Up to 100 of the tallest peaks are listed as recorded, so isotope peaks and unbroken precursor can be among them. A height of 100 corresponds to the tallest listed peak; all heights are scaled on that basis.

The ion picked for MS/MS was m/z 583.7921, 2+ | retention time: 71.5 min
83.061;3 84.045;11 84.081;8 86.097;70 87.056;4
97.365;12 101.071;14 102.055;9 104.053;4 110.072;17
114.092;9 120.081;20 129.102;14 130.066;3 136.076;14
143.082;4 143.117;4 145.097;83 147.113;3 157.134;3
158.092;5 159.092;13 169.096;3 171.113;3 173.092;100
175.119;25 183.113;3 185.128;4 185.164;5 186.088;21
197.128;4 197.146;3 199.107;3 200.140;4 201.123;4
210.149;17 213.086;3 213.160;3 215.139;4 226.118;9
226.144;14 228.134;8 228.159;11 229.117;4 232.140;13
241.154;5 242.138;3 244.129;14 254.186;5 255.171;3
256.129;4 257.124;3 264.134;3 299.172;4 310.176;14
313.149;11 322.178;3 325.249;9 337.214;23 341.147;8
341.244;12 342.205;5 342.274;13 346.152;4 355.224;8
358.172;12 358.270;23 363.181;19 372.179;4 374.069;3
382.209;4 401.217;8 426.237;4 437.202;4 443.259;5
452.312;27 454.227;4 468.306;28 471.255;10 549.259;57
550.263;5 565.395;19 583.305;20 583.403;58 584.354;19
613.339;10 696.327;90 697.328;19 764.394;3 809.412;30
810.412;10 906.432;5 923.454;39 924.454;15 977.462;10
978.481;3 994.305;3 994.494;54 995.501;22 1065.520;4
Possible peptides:
#1 TAANLFWMGR, probability 99%
Mods: none | Formula: C53H79N15O13S | Share of listed intensity explained: 59% | Bond coverage: 9 of 9 | Protein's organism: Paracoccus denitrificans
Peak labels: 175.119 = y1 | 232.140 = y2 | 363.181 = y3 | 549.259 = y4 | 696.327 = y5 | 809.412 = y6 | 923.454 = y7 | 994.494 = y8 | 1065.520 = y9 | 173.092 = b2 | 244.129 = b3 | 358.172 = b4 | 471.255 = b5 | 158.092 = y1-NH3 | 346.152 = y3-NH3 | 906.432 = y7-NH3 | 977.462 = y8-NH3 | 226.118 = b3-H2O | 341.147 = b4-NH3 | 454.227 = b5-NH3 | 145.097 = a2 | 443.259 = a5 | 143.082 = AA internal | 186.088 = AN internal | 200.140 = NL-CO internal | 228.134 = NL internal | 257.124 = AAN internal | 299.172 = ANL internal | 86.097 = immonium L/I | 87.056 = immonium N | 104.053 = immonium M | 120.081 = immonium F | 159.092 = immonium W | 550.263 = y4 isotope | 697.328 = y5 isotope | 810.412 = y6 isotope | 924.454 = y7 isotope | 995.501 = y8 isotope

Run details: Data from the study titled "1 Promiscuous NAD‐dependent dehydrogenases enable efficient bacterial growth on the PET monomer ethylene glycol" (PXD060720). Sample source (organism): Paracoccus denitrificans SD1. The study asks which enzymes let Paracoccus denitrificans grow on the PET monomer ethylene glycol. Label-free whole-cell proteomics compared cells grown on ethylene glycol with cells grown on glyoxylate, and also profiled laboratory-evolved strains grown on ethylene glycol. Experimental condition: material: cells. Proteins were subjected to digestion with trypsin. Instrument: Orbitrap Exploris 480 (fragmentation by HCD).